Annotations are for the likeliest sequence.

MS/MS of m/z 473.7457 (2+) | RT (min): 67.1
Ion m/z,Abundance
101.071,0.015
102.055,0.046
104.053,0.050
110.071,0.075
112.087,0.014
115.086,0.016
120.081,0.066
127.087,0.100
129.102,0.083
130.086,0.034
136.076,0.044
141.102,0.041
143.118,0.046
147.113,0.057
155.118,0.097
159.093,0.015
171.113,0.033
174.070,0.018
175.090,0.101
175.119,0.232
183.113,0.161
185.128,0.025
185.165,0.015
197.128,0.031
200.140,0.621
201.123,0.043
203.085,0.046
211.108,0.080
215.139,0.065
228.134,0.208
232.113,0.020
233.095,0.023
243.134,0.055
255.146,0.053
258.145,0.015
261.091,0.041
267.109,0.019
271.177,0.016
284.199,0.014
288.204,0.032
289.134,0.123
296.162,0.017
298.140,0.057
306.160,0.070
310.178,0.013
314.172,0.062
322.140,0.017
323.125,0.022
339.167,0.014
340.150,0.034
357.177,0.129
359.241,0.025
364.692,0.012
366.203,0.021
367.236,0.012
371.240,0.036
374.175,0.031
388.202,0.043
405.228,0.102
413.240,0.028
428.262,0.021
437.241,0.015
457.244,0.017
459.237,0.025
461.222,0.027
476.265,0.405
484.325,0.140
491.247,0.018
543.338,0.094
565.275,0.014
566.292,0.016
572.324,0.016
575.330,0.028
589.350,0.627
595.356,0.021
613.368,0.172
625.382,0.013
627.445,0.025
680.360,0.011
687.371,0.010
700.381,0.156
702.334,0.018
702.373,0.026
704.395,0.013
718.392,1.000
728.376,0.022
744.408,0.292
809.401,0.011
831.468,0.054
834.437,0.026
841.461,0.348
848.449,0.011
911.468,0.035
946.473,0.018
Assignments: 102.055 is immonium E | 104.053 is immonium M | 112.087 is immonium R-17 | 175.090 is a2 | 175.119 is y1 | 203.085 is b2 | 255.146 is y2-17 | 371.240 is y3 | 484.325 is y4 | 595.356 is y5-18 | 613.368 is y5 | 744.408 is y6
Match: AMMELVPR - almost certain
Mods: none
Elemental formula: C40H71N11O11S2
Calculated monoisotopic mass: 945.4776 Da
Error: -0.8 ppm
Intensity explained: 16%
Bonds covered: 5 of 7
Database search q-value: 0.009
Protein match: Uncharacterized protein (g.20232, A0A1B6FQD7)
Measured neutral mass: 945.477 Da
Further peaks fit a co-eluting peptide: NLEIAVMR [z=2] - 228.134 is b2 | 306.160 is y2 | 357.177 is b3 | 405.228 is y3 | 476.265 is y4 | 589.350 is y5 | 718.392 is y6

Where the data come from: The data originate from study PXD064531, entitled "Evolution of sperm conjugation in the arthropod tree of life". Sample conditions: organism: Cuerna striata; material: spermatostyles (pooled from several males); extract: SDS-PAGE gel slice, in-gel tryptic digest; fraction: gel slice 2. The proteins underwent trypsin digestion. The spectra were recorded on Orbitrap Fusion Lumos.